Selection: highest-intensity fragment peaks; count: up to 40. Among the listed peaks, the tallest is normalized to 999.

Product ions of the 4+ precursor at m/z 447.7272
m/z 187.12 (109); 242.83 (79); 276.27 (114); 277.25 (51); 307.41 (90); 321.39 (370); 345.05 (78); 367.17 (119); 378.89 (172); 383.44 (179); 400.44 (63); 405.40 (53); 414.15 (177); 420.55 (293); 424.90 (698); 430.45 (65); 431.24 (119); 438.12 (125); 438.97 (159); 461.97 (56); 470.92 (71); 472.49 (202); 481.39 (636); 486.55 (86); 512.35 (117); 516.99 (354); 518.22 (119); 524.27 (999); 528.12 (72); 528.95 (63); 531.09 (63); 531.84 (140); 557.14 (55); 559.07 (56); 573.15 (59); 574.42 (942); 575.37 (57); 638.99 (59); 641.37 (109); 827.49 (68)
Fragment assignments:
y2: 276.27
b5^2+ or y8^3+: 321.39
y9^3+: 345.05
y6^2+: 367.17
b6^2+: 378.89
y10^3+: 383.44
b7-H2O^2+: 405.40
b7^2+: 414.15
y7^2+: 424.90
b8-H2O^2+: 461.97
b8^2+: 470.92
y8-H2O^2+: 472.49
y8^2+: 481.39
b4: 512.35
y9^2+: 516.99
b10^2+: 557.14
y14^3+: 559.07
y10^2+: 574.42
y11^2+: 638.99
b5: 641.37
b7: 827.49
Top candidate: IRELEDALDGERDTR
Posterior probability: 99%
Next best: nothing close
Elemental formula: C72H122N24O29; Theoretical neutral mass: 1786.8810 Da; Intensity explained: 62%; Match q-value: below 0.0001; Source protein: Paramyosin (CGI_10001653, K1QTC1); Location: 62-76; Protein's organism: Magallana gigas; Neutral mass: 1786.880 Da; Residues whose order the peaks leave open: R2-L4, E11-D13, T14-R15

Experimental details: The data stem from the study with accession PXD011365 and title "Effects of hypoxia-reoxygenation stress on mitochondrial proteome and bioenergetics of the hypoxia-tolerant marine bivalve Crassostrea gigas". This one is from Magallana gigas. Sample conditions: material: gill mitochondria; extract: phosphoprotein-enriched mitochondrial proteins. Proteolytic enzyme: trypsin. MS2 resolution: low (0.5 m/z tolerance).